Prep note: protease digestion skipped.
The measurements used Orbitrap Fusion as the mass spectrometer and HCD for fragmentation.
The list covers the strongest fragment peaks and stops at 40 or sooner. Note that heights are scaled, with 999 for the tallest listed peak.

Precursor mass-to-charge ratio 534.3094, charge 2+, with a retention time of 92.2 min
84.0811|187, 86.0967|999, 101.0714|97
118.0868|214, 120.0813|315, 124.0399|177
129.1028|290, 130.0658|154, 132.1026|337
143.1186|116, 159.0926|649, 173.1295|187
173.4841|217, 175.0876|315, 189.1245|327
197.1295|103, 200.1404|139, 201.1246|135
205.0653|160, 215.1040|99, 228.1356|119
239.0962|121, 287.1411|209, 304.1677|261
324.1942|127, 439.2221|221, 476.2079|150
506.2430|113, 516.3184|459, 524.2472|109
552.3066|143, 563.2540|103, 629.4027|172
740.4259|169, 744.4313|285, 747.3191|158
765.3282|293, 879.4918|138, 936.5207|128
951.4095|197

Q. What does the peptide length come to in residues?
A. Number of residues: 10.

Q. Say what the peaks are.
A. 132.1026 y1 +L, 189.1245 y2 +G, 516.3184 y5 +KQA, 629.4027 y6 +L, 744.4313 y7 +D, 324.1942 b3 +(pyro)-QLV, 439.2221 b4 +D, 552.3066 b5 +L, 879.4918 b8 +KQA, 936.5207 b9 +G, 197.1295 a2, 84.0811 imm. K-NH3, 86.0967 imm. L/I, 101.0714 imm. Q

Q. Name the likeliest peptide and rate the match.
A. (pyro)-QLVDLKQAGL - firm, 99%

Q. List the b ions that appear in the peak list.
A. b3, b4, b5, b8 and b9.

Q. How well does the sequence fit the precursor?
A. The calculated m/z comes out at 534.3084, for an error of +1.9 ppm.

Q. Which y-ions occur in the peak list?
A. y1, y2, y5, y6 and y7.